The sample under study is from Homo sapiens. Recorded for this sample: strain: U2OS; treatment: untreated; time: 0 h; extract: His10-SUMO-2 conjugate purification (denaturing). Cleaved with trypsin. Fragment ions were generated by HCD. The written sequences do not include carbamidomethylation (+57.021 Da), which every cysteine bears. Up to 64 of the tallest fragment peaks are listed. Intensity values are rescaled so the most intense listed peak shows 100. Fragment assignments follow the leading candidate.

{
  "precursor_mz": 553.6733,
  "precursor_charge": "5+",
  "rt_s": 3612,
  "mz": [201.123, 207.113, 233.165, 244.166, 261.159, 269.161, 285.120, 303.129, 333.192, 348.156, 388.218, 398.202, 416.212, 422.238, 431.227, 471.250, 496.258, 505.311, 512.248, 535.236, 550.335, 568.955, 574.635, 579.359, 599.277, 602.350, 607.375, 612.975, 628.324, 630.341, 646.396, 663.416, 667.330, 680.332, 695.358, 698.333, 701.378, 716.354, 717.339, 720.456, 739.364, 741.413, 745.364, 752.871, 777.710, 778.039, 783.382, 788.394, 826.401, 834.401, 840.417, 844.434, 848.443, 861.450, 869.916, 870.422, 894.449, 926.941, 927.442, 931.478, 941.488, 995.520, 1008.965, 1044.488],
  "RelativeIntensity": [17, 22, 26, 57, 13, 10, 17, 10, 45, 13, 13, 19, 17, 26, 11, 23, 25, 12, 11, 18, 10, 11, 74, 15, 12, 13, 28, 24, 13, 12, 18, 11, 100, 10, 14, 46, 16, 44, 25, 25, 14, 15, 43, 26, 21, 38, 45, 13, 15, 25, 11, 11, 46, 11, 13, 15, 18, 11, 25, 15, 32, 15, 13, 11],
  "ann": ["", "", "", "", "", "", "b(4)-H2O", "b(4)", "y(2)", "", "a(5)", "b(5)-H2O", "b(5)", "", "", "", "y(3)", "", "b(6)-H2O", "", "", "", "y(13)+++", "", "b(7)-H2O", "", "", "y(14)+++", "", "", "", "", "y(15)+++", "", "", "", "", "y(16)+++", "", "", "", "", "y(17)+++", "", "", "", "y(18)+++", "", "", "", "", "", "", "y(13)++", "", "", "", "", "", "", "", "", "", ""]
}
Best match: TGSGLNSFYDQREYIGRSVHYWK with an M+1 precursor
Confidence in the match: very likely, 90%
Runners-up: none close
Monoisotopic mass: 2762.3201 Da
Explained intensity: 36%
Backbone bonds with an ion: 9 of 22
Protein's organism: Homo sapiens
Order taken from the database: T1-G4, Q11-H20, W22-K23